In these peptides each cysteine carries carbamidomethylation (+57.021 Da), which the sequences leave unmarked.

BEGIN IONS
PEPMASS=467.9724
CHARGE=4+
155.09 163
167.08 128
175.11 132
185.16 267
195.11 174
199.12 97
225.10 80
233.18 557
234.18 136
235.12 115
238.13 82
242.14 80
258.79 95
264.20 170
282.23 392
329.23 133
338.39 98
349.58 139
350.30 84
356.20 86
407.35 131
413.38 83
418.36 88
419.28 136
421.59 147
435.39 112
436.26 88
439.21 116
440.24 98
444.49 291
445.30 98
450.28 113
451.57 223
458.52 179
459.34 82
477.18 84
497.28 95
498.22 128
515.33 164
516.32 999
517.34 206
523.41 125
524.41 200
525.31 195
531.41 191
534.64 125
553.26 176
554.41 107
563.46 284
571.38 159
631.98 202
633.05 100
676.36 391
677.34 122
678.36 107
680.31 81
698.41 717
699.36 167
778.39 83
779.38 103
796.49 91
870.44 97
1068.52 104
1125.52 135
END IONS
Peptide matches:
1. FIQSMHGPTGHCPHPR(+10): 0.99
Calculated monoisotopic mass: 1867.8598 Da; Cleavages seen: 10 of 15; From protein: C-Maf-inducing protein (CMIP, Q8IY22); Organism: Homo sapiens; Observed mass: 1867.860 Da; Order taken from the database: F1-M5, P8-T9
What each peak is: y1 = 185.16, a2 = 233.18, y4++ = 258.79, y2-H2O = 264.20, y2 = 282.23, y6++ = 407.35, y3 = 419.28, y4 = 516.32, y4 13C = 517.34, y10++ = 563.46, y11++ = 631.98, y5 = 676.36, y7 = 870.44, y9 = 1068.52, y10 = 1125.52

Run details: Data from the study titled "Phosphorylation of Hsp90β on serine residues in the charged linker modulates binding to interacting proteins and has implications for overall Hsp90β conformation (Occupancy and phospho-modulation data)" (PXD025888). Organism(s): Homo sapiens. Acquisition was done on Orbitrap Fusion. MS2 resolution: low (0.5 m/z tolerance).